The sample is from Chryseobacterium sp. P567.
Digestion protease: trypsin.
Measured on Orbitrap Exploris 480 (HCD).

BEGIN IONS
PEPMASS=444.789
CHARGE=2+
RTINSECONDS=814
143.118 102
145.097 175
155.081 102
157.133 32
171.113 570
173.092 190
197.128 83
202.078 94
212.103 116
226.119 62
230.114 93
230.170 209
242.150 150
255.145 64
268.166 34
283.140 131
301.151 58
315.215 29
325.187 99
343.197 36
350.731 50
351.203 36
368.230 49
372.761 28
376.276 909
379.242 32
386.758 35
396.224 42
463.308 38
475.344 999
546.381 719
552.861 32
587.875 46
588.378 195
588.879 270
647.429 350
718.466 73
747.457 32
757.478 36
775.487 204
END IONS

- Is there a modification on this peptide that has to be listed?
  Yes. What should be reported: a TMT 6/10/11-plex tag on K7.

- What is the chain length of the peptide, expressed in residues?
  It contains 7 residues.

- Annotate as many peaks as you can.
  {"376.28": "y(1)+ +K[TMT6plex]", "475.34": "y(2)+ +V", "546.38": "y(3)+ +A", "647.43": "y(4)+ +T", "718.47": "y(5)+ +A", "775.49": "y(6)+ +G", "171.11": "b(2)+ +LG", "242.15": "b(3)+ +A", "343.20": "b(4)+ +T", "315.22": "y(4)-H2O++", "350.73": "y(5)-H2O++", "757.48": "y(6)-H2O+", "379.24": "y(6)-H2O++", "325.19": "b(4)-H2O+", "396.22": "b(5)-H2O+", "143.12": "a(2)+", "145.10": "int. AT-CO", "155.08": "int. AT-H2O", "173.09": "int. AT", "212.10": "int. GAT-H2O", "230.11": "int. GAT", "301.15": "int. GATA", "230.17": "whole tag"}

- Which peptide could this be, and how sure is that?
  1. LGATAVK[TMT6plex] (0.99)

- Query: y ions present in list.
  y1, y2, y3, y4, y5 and y6.

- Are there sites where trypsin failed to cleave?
  None present.